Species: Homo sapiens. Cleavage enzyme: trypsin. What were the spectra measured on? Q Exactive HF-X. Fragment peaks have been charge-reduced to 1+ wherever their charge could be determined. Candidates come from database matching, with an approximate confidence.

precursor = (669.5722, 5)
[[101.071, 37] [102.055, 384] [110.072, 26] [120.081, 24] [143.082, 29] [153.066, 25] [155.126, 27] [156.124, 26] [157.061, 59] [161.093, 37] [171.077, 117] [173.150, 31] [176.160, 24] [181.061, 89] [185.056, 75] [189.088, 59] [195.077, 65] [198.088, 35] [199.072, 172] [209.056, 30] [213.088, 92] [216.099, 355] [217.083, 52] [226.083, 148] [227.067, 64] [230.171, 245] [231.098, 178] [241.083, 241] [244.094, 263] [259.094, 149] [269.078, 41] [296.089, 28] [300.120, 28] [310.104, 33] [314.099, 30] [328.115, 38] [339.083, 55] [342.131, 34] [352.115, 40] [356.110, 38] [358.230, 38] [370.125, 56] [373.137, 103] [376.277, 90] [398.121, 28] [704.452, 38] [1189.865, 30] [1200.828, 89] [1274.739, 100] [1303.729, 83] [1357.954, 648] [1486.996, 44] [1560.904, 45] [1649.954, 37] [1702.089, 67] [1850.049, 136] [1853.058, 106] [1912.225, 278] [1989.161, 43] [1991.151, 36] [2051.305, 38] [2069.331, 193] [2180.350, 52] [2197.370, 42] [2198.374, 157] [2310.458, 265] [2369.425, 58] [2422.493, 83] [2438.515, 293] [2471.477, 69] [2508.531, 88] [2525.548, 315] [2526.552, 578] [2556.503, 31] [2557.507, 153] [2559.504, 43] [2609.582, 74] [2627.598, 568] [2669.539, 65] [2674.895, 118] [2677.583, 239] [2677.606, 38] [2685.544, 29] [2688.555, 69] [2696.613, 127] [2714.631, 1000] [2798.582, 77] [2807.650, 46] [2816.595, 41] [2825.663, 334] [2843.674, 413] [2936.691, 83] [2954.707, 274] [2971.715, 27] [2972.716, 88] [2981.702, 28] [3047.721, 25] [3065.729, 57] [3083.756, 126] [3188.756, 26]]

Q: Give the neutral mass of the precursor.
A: Computed: 3342.825 Da. Method: (m/z − 1.00728) × 5.

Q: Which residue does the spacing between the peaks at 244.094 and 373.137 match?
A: The peaks are 129.043 apart, matching glutamate (E) with residue mass 129.043.

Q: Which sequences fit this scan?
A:
#1 NEEEESTSQIERPLSQEPAK[TMT6plex]K[TMT6plex]VK[TMT6plex] (confident, 99%)

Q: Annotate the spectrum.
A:
101.07  Q immonium
102.06  E immonium
216.10  a2
226.08  b2-H2O
227.07  b2-NH3
230.17  intact tag
244.09  b2
356.11  b3-NH3
373.14  b3
376.28  y1
1189.87  y4
1357.95  y6
1487.00  y7
1702.09  y9
1912.23  y11
2051.31  y12-NH3
2180.35  y13-NH3
2197.37  y13
2310.46  y14
2438.52  y15
2508.53  y16-NH3
2525.55  y16
2526.55  y16 iso1
2609.58  y17-NH3
2696.61  y18-NH3
2825.66  y19-NH3
2954.71  y20-NH3
2971.72  y20
2972.72  y20 iso1
3083.76  y21-NH3

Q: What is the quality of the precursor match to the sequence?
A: Calculated m/z 669.5721 implies an error of +0.2 ppm.

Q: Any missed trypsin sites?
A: Count: 2. Location: after K20 and K21.